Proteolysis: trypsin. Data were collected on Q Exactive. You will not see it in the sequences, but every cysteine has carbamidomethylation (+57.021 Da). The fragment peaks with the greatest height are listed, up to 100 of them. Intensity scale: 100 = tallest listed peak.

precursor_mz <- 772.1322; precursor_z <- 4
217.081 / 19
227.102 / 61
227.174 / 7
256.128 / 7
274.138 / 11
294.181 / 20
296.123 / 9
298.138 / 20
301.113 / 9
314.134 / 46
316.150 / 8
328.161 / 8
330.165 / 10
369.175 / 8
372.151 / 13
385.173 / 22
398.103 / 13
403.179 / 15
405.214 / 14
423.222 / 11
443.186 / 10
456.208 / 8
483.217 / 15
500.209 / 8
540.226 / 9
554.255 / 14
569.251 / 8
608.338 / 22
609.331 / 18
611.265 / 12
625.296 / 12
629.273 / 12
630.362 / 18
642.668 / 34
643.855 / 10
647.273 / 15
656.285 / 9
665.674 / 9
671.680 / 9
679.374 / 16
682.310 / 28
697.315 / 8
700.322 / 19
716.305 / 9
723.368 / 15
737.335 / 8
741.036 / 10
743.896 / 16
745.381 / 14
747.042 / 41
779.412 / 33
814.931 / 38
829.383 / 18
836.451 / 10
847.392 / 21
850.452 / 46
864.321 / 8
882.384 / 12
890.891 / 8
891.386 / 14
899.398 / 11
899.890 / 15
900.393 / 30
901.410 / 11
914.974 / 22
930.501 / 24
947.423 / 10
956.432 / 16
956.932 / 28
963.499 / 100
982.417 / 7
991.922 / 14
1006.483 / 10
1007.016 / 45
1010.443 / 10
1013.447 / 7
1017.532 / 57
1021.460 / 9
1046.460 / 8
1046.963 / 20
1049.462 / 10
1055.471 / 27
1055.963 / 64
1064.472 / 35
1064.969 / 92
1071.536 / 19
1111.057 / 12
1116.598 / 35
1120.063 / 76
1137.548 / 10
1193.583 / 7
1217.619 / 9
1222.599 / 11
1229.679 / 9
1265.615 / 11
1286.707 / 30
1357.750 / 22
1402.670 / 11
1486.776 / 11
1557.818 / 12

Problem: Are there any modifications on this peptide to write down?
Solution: No reportable modification.

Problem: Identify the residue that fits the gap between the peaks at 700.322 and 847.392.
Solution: The gap equals 147.070 and corresponds to phenylalanine (F), which has a residue mass of 147.068.

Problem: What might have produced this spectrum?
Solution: SIDGGAAAGFPESPEAAAEAGLVSGKDNIIDR, probability 0.99

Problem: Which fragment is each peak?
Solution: {"963.499": "y19++", "1120.063": "y22++", "227.102": "int. PE", "1017.532": "y9", "314.134": "int. PES", "850.452": "y17++", "1007.016": "y20++", "747.042": "y22+++", "814.931": "y16++", "1116.598": "y10", "642.668": "y19+++", "779.412": "y15++", "1286.707": "y12", "682.310": "b9-H2O", "1055.471": "b12-H2O", "930.501": "y8", "385.173": "int. SPEA", "1357.750": "y13", "914.974": "y18++", "847.392": "b10", "298.138": "b3-H2O", "217.081": "int. ES", "1071.536": "y21++", "700.322": "b9", "829.383": "b10-H2O", "630.362": "y5", "679.374": "y13++", "743.896": "y14++", "483.217": "b6-H2O", "745.381": "y6", "554.255": "b7-H2O", "611.265": "int. PESPEA", "1111.057": "y22-H2O++", "1557.818": "y15", "625.296": "b8-H2O", "1486.776": "y14", "643.855": "y12++", "671.680": "y20+++", "1229.679": "y11", "540.226": "int. PESPE", "296.123": "int. PES-H2O", "301.113": "int. DGGA", "316.150": "b3", "369.175": "int. PEAA", "227.174": "int. II"}

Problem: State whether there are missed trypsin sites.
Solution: n = 1; after K26.

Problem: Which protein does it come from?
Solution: Phospholipase D alpha 1 (PLDALPHA1, Q38882), residues 469 to 500; number of other genes with the same peptide: 2.

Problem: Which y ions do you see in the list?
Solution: y5, y6, y8, y9, y10, y11, y12, y13, y14, y15, y16, y17, y18, y19, y20, y21 and y22.